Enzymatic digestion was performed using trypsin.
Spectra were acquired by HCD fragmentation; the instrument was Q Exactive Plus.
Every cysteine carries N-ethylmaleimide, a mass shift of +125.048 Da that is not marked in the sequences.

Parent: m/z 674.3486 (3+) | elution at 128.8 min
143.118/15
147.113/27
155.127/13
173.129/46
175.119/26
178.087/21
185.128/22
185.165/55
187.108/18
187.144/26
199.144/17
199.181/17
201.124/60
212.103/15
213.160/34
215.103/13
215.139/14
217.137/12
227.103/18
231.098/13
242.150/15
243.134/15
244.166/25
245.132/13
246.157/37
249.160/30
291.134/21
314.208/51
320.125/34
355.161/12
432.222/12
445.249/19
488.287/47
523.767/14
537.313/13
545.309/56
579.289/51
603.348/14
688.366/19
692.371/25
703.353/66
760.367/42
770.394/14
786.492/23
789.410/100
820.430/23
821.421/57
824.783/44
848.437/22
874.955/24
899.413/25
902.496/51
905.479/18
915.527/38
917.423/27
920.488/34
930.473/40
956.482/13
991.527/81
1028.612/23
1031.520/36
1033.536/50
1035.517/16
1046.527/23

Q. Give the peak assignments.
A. 147.113 y1, 185.165 a2, 213.160 b2, 314.208 b3, 488.287 y4, 545.309 y5, 821.421 y7, 899.413 b9-18, 917.423 b9, 920.488 y8, 991.527 y9

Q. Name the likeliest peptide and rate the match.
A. IVTGSEDNTIAVFEGPPFK
ID confidence: firm, 99%

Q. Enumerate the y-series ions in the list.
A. y1, y4, y5, y7, y8 and y9.